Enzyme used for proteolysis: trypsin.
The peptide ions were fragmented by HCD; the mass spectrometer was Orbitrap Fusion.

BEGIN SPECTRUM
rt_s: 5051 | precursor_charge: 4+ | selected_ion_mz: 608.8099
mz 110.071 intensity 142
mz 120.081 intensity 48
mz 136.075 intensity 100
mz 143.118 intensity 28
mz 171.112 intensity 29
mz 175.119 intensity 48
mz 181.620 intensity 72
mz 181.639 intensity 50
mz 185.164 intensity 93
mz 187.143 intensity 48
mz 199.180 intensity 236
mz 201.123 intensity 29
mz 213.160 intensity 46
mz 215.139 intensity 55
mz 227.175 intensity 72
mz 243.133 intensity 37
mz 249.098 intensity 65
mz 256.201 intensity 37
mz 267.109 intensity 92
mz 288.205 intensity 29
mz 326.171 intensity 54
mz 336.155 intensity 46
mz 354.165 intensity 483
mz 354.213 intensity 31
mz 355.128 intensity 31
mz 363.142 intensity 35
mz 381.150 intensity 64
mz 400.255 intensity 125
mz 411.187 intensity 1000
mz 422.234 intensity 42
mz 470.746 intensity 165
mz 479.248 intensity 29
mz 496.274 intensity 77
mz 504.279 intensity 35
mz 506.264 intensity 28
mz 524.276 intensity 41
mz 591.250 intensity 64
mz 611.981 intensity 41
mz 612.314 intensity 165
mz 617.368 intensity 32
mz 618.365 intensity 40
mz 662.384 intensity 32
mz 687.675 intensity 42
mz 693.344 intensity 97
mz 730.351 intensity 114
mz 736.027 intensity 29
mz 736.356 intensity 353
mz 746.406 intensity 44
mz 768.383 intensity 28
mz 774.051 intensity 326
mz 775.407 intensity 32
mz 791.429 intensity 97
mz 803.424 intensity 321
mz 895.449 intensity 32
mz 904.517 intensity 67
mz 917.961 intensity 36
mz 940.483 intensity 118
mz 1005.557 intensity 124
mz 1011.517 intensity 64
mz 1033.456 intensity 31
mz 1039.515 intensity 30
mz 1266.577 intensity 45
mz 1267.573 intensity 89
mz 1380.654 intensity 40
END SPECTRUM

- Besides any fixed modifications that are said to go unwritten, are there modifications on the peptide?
  The answer is no.

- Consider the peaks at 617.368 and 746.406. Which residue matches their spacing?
  Delta = 129.038; match: glutamate (E) (residue mass 129.043).

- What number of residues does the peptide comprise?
  20 residues.

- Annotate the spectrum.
  175.12  y1
288.21  y2
504.28  y4
617.37  y5
746.41  y6
803.42  y7
940.48  y8
470.75  y8++
1011.52  y9
506.26  y9++
611.98  y15+++
736.03  y18+++
227.18  b2
199.18  a2
110.07  immonium H
120.08  immonium F
136.08  immonium Y

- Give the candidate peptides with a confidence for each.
  1) ILEQDIRDQFYAHGEIESIR - very strong, 99%

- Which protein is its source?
  Zinc finger CCCH domain-containing protein 4 (At1g07360, Q9LNV5), residues 239 to 258 (not unique: other genes encoding it, 2).

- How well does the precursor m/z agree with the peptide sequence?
  A theoretical m/z of 608.8106 puts the error at -1.1 ppm.

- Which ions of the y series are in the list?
  y1, y2, y4, y5, y6, y7, y8, y9, y15 and y18.